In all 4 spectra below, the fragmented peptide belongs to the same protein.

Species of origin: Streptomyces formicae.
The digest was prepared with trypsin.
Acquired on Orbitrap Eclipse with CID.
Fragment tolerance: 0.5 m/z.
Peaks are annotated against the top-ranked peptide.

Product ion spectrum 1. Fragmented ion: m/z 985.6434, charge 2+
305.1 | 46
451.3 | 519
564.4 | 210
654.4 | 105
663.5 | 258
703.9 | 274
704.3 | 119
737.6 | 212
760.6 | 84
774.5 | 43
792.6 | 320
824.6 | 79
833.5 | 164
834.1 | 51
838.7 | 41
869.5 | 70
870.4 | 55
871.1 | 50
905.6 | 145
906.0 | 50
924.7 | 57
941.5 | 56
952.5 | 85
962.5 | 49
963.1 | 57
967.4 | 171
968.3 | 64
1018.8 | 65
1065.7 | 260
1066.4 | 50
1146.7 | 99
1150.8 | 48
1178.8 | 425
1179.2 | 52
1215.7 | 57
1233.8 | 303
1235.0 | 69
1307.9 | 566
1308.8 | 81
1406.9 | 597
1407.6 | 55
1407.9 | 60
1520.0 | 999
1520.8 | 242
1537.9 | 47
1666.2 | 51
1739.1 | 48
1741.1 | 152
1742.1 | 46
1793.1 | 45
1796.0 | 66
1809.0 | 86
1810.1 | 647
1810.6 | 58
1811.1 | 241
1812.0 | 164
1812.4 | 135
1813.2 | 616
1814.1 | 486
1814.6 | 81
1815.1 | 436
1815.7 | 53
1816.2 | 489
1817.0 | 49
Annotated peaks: 451.3 y1 +K(+304.21); 564.4 y2 +I; 663.5 y3 +V; 792.6 y4 +E; 905.6 y5 +I; 1018.8 y6 +L; 1146.7 y7 +Q; 1233.8 y8 +S; 737.6 b1 +(+304.21)-K(+304.21); 824.6 b2 +S; 952.5 b3 +Q; 1065.7 b4 +L; 1178.8 b5 +I; 1307.9 b6 +E; 654.4 b6²⁺; 1406.9 b7 +V; 703.9 b7²⁺; 1520.0 b8 +I; 760.6 b8²⁺; 774.5 y4-H2O; 1215.7 y8-H2O; 924.7 a3; 1150.8 a5; 1308.8 b6 13C; 1520.8 b8 13C
Top candidate: (+304.21)-K(+304.21)SQLIEVIK(+304.21)
Probability: 99%

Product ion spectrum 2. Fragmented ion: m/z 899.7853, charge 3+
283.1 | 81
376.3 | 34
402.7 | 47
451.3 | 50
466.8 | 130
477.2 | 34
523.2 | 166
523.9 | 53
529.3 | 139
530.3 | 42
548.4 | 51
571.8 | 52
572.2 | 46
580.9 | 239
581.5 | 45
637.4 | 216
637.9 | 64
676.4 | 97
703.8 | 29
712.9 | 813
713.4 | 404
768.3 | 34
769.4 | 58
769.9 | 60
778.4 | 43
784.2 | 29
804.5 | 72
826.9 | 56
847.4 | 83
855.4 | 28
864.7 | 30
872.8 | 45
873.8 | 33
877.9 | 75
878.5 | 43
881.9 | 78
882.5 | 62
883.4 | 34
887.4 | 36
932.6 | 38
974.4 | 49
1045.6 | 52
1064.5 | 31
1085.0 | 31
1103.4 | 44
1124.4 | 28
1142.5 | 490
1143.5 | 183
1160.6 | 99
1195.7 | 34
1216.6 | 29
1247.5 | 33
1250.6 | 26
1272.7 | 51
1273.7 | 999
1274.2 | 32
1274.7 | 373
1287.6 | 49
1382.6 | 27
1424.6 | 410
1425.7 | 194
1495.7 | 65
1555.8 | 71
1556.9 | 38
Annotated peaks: 529.3 y5; 887.4 y8 +DDQ; 974.4 y9 +S; 1142.5 y11 +PA; 571.8 y11²⁺; 1424.6 y14 +PGQ; 712.9 y14²⁺; 376.3 b1 +(+304.21)-A; 477.2 b2 +T; 548.4 b3 +A; 676.4 b4 +Q; 804.5 b5 +Q; 932.6 b6 +Q; 466.8 b6²⁺; 1045.6 b7 +I; 1160.6 b8 +D; 580.9 b8²⁺; 1273.7 b9 +I; 637.4 b9²⁺; 1555.8 b12 +PGQ; 778.4 b12²⁺; 1085.0 b18²⁺; 703.8 y14-H2O²⁺; 523.2 y10²⁺ or b7²⁺; 1143.5 y11 13C; 1425.7 y14 13C; 1556.9 b12 13C
Top candidate: (+304.21)-ATAQQQIDIPGQPASDDQPAGER
Probability: 99%

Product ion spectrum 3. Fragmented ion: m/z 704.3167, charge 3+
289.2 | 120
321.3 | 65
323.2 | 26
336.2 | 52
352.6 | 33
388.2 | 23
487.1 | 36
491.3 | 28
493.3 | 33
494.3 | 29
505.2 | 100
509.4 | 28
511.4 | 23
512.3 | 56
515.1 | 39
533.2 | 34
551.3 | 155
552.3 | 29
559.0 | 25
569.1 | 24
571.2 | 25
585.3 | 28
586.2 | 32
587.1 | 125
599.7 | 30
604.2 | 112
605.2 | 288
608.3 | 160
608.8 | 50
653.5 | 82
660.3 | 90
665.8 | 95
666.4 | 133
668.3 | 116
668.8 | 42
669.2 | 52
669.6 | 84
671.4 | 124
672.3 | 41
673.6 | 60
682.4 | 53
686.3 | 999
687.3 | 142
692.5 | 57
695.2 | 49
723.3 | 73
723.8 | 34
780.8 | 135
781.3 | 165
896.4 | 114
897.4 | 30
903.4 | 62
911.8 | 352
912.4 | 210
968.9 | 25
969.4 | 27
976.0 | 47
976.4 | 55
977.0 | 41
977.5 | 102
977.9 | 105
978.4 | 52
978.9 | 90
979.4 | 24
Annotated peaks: 289.2 y3 +GGR; 551.3 y5 +FD; 666.4 y6 +D; 781.3 y7 +D; 896.4 y8 +D; 608.3 b8²⁺; 665.8 b9²⁺ +D; 723.3 b10²⁺ +D; 780.8 b11²⁺ +D; 911.8 b13²⁺ +FD; 686.3 b3-H2O; 552.3 y5 13C; 687.3 b3-H2O 13C; 897.4 y8 13C
Top candidate: (+304.21)-QRDNGPQDDDDFDGGR
Probability: 99%

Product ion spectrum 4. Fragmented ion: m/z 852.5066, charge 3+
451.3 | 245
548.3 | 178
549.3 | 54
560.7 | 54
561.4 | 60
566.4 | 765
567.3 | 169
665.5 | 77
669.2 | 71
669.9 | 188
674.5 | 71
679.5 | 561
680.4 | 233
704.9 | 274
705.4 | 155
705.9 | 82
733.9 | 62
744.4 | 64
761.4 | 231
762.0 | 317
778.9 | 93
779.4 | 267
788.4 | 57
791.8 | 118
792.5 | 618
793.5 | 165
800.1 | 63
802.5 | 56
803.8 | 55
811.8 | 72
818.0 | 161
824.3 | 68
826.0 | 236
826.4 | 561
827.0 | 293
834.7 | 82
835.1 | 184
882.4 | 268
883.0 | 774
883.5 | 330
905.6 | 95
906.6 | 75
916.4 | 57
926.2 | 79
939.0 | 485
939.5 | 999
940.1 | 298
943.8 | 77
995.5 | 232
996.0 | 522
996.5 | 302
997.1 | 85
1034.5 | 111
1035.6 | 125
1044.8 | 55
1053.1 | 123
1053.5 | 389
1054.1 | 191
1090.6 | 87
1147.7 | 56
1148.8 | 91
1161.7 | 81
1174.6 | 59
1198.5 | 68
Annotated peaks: 451.3 y1 +K(+304.21); 566.4 y2 +D; 679.5 y3 +L; 792.5 y4 +L; 905.6 y5 +L; 1034.5 y6 +E; 1147.7 y7 +I; 916.4 y13²⁺; 704.9 b10²⁺; 761.4 b11²⁺ +I; 826.4 b12²⁺ +E; 883.0 b13²⁺ +L; 939.5 b14²⁺ +L; 996.0 b15²⁺ +L; 1053.5 b16²⁺ +D; 548.3 y2-H2O; 567.3 y2 13C; 680.4 y3 13C; 793.5 y4 13C
Top candidate: (+304.21)-VLHALDQQQAIELLLDK(+304.21)
Probability: 99%

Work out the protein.
Transcription termination factor Rho (rho, A0A291QGB5).

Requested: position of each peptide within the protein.
KSQLIEVIK (64-72), ATAQQQIDIPGQPASDDQPAGER (134-156), QRDNGPQDDDDFDGGR (253-268), VLHALDQQQAIELLLDK (636-652).

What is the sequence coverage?
Coverage = 65/678 residues = 10%.